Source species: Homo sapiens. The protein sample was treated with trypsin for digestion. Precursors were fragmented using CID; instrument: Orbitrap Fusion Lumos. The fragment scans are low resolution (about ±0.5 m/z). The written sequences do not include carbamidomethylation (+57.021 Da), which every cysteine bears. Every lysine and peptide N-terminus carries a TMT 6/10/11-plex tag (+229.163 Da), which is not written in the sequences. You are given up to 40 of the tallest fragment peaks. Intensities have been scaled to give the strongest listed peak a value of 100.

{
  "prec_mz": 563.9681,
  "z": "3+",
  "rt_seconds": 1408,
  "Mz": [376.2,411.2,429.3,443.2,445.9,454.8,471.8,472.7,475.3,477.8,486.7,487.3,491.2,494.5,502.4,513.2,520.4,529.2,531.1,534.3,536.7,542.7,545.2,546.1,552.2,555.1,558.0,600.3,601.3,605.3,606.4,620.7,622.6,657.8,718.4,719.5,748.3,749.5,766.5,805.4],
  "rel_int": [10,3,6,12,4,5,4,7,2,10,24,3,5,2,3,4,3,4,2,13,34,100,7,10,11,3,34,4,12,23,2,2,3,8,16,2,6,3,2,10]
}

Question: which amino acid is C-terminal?
Lysine (K).

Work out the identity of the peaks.
376.2,y1 +K
491.2,y2 +D
605.3,y3 +N
718.4,y4 +I
805.4,y5 +S
471.8,y6²⁺ +H
545.2,y7²⁺ +M(+15.99)
601.3,b3 +EIE
748.3,b4 +M(+15.99)
443.2,b5²⁺ +H
486.7,b6²⁺ +S
600.3,b8²⁺ +IN
477.8,b6-H2O²⁺
534.3,b7-H2O²⁺
536.7,y7-H2O²⁺ or y7-NH3²⁺
558.0,prec-H2O³⁺
606.4,y3 isotope
719.5,y4 isotope

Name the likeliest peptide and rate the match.
EIEM(+15.99)HSINDK
Confidence: secure

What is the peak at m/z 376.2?
The signal at m/z 376.2 is annotated y1: the last residue (K), charge 1+.